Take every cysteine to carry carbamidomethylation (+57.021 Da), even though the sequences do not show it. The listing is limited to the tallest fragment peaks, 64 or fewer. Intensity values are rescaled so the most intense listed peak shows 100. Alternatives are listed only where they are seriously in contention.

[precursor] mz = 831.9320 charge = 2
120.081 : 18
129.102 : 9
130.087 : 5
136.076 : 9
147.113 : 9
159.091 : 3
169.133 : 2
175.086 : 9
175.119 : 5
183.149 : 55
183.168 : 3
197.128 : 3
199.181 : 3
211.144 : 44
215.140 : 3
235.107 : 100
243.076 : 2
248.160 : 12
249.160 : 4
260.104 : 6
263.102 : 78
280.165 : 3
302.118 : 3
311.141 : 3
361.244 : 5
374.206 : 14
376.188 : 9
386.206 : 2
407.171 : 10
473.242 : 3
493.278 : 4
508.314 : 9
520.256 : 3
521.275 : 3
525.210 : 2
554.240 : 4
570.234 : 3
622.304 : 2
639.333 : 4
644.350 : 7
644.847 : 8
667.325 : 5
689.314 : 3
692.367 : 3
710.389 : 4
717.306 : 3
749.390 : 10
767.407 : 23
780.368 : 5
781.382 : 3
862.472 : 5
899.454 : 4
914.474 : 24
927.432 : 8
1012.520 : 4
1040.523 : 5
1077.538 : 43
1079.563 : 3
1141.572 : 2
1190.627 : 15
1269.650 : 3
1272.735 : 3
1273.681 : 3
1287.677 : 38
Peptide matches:
- DFLPLYFGW[Oxidation]FLTK (prob. 90%)
Modifications: oxidation on W9
Bond coverage: 11 of 12
Taxon: Mus musculus
Fragment assignments:
120.081 Imm-F
129.102 y1-18
130.087 y1-17
136.076 Imm-Y
147.113 y1
159.091 Imm-W
183.149 int LP-28
197.128 int LT-18
211.144 int LP
215.140 int LT
235.107 a2
248.160 y2
260.104 int GW[Oxidation]
263.102 b2
311.141 int YF
361.244 y3
374.206 int PLY
376.188 b3
407.171 int FGW[Oxidation]
473.242 b4
508.314 y4
520.256 int GW[Oxidation]FL
521.275 int PLYF
554.240 int FGW[Oxidation]F
570.234 int YFGW[Oxidation]
644.350 y10^2
644.847 y10^2 13C
692.367 y5-18
710.389 y5
749.390 b6
767.407 y6
780.368 int PLYFGW[Oxidation]
914.474 y7
1077.538 y8
1190.627 y9
1269.650 y10-18
1287.677 y10

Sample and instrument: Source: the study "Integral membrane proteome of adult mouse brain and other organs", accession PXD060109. In terms of species, the sample is from Mus musculus. Experimental condition: genotype: wild type; material: forebrain; extract: integral membrane fraction (carbonate-extracted); time: adult. The peptides result from digestion with trypsin.